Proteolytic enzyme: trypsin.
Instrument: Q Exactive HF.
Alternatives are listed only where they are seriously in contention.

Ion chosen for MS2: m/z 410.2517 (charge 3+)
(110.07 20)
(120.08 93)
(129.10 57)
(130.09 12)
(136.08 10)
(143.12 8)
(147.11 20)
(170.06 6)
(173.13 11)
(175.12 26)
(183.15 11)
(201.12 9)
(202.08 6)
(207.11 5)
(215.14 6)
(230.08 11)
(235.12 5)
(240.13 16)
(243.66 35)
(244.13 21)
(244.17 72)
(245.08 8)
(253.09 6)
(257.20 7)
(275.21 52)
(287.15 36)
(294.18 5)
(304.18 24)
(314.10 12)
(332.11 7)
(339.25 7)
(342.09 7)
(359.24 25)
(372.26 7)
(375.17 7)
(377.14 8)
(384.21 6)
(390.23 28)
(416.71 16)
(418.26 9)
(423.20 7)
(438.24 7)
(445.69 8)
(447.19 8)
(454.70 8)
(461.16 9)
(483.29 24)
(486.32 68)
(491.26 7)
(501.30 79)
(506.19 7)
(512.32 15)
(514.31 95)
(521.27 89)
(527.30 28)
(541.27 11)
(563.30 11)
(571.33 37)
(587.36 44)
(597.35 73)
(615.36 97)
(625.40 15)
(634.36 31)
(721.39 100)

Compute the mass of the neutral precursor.
Mass (neutral) 1227.733 Da, computed as (m/z − 1.00728) × 3.

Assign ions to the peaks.
- y1 +K, 147.11
- y2 +P, 244.17
- y3 +K, 372.26
- y4 +E, 501.30
- b2 +FR, 304.18
- b4 +PI, 514.31
- b5 +T, 615.36
- y1-H2O, 129.10
- y1-NH3, 130.09
- y4-H2O, 483.29
- b2-NH3, 287.15
- b5-H2O, 597.35
- a4, 486.32
- a5, 587.36
- imm. F, 120.08

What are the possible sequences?
FRPITIEKPK
P(correct): 0.99
Next best: none found
Another precursor seems to contribute: FNDESLMDKK/3 at m/z 409.53, with y2 275.21, b3 377.14, y3 390.23, b4 506.19, y4 521.27, y5 634.36, y6 721.39